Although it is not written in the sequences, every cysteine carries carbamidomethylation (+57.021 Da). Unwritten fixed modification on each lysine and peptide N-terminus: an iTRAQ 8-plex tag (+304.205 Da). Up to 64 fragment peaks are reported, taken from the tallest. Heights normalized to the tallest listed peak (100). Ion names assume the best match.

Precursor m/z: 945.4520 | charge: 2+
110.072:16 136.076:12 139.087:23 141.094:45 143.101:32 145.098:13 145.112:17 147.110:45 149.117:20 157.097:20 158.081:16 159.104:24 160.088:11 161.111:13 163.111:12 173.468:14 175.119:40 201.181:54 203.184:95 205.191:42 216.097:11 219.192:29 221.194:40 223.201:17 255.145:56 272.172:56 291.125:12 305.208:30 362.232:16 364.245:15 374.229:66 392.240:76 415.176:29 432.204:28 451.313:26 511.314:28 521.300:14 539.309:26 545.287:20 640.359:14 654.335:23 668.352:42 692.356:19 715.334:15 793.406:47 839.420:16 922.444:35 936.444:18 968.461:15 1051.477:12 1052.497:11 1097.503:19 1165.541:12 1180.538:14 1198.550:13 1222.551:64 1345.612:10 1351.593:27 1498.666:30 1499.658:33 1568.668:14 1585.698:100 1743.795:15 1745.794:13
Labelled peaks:
175.12 y1 +R
272.17 y2 +P
432.20 y3 +C
545.29 y4 +L
692.36 y5 +F
793.41 y6 +T
922.44 y7 +E
1051.48 y8 +E
1165.54 y9 +N
1222.55 y10 +G
1351.59 y11 +E
1498.67 y12 +F
392.24 b1 +S
539.31 b2 +F
668.35 b3 +E
839.42 b5 +GN
968.46 b6 +E
1097.50 b7 +E
1198.55 b8 +T
1345.61 b9 +F
255.15 y2-NH3
415.18 y3-NH3
521.30 b2-H2O
1180.54 b8-H2O
364.25 a1
511.31 a2
640.36 a3
936.44 p-H2O^2+
1499.66 y12 M+1
Leading candidate: SFEGNEETFLCPR
ID confidence: confident
Calculated monoisotopic mass: 1888.8932 Da
Explained intensity: 46%
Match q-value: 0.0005
Measured neutral mass: 1888.889 Da

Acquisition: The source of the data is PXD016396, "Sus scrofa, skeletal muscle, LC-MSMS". The material is from Sus scrofa domesticus. Digestion was done with trypsin. Fragmentation was carried out by HCD, with Orbitrap Fusion as the instrument.